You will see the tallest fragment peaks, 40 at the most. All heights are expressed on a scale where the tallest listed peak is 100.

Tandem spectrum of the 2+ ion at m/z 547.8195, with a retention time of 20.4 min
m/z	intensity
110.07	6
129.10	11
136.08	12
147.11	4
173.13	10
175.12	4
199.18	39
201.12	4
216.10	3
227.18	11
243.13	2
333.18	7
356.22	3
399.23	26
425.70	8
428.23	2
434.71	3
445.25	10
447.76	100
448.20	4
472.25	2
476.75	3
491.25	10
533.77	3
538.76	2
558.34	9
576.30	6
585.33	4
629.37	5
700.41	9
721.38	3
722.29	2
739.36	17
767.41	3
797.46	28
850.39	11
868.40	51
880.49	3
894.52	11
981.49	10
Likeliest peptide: SLPPAAVNGIR - 0.99
Precursor error: +0.0 ppm
Matched intensity: 45%
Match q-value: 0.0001
Fragment matches: a2+ (173.13) | y1+ (175.12) | b2+ (201.12) | y8++ (399.23) | y9++ (447.76) | y5+ (558.34) | y6+ (629.37) | y7+ (700.41) | y8+ (797.46) | y9+ (894.52)

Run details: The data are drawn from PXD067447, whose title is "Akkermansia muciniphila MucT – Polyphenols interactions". Sample species: Akkermansia muciniphila ATCC BAA-835. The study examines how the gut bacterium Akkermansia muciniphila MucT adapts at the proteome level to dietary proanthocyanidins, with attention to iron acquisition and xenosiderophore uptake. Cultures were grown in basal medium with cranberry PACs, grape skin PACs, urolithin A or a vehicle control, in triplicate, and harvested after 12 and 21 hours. Recorded for this sample: strain: MucT (ATCC BAA-835); material: cells; medium: basal medium; treatment: vehicle control; time: 12 h. Protease used: trypsin. MS instrument: Orbitrap Exploris 480 | fragmentation: HCD.